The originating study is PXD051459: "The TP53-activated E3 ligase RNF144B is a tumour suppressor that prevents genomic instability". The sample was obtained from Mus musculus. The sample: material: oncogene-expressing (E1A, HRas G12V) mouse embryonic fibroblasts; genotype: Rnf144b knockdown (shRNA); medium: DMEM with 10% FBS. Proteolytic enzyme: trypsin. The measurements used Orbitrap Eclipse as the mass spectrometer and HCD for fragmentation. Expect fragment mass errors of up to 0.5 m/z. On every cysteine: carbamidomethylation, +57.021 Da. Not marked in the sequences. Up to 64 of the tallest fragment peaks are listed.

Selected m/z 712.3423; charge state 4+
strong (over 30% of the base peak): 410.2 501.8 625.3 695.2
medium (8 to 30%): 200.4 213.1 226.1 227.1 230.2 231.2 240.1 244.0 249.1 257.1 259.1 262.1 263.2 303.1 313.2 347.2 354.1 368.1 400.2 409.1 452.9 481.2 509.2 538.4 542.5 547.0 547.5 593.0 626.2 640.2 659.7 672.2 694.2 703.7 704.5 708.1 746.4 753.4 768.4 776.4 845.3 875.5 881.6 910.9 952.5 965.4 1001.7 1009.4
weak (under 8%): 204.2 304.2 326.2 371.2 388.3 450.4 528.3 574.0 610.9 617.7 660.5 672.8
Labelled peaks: 303.1 y2 +QR | 400.2 y3 +P | 528.3 y4 +Q | 625.3 y5 +P | 313.2 y5^2+ | 753.4 y6 +Q | 1009.4 y8 +QQ | 617.7 y10^2+ +PQ | 1001.7 y16^2+ | 845.3 b7 | 672.8 y11-H2O^2+ | 259.1 b2-H2O | 249.1 a2 | 708.1 parent-H2O^4+ | 626.2 y5 isotope
Interpretation: EFENPEVPREEQQPQQQQPQPQR 0.99
Formula: C120H184N38O43
Theoretical neutral mass: 2845.3379 Da
Error: +0.8 ppm
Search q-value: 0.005
Protein match: Double-strand-break repair protein rad21 homolog (Rad21, Q61550)
Taxon: Mus musculus
Observed mass: 2845.340 Da
Residues the ladder does not order: E1-V7, P8-Q13, P14-Q15, Q22-R23